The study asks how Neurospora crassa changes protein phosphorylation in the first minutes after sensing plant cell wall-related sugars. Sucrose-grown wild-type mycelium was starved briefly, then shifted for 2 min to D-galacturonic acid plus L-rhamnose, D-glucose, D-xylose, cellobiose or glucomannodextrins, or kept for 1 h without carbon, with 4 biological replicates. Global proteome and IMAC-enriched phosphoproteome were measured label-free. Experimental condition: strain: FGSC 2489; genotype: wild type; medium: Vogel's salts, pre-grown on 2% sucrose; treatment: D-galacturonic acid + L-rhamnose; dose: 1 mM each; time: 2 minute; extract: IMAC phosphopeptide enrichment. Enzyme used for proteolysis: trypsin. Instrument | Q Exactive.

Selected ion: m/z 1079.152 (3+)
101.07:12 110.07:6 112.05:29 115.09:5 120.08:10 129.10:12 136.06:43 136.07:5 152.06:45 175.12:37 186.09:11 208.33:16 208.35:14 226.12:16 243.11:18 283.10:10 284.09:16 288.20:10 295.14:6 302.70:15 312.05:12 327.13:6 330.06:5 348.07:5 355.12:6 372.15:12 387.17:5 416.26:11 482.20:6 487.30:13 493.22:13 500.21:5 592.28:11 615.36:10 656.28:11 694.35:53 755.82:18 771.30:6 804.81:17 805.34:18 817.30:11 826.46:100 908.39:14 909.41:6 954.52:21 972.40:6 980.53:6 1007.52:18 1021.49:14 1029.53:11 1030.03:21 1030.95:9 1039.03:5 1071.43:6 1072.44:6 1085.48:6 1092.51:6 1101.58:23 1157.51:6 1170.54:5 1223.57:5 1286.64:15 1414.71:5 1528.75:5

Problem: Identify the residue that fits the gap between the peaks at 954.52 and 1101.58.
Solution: Taking the difference yields 147.06, in agreement with phenylalanine (F), residue mass 147.07.

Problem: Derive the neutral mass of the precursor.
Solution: From (m/z − 1.00728) × 3 we get 3234.434 Da.

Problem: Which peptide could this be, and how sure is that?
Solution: QGDAQPRS(ph)PAQS(ph)PQVNQGQFQPNQAQIR
Est. probability: 99%

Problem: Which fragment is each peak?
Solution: 826.46 -> y7, 175.12 -> y1, 1101.58 -> y9, 954.52 -> y8, 243.11 -> NQ internal, 755.82 -> b14-H3PO4^2, 804.81 -> b14^2, 284.09 -> b3-NH3, 226.12 -> QP internal, 1286.64 -> y11, 487.30 -> y4, 101.07 -> a1, 372.15 -> b4, 416.26 -> y3, 186.09 -> b2, 283.10 -> b3-H2O, 288.20 -> y2, 615.36 -> y5, 120.08 -> imm. F, 1072.44 -> b10-NH3 iso1, 1071.43 -> b10-NH3, 482.20 -> b5-H2O, 355.12 -> b4-NH3, 1528.75 -> y13, 500.21 -> b5, 1414.71 -> y12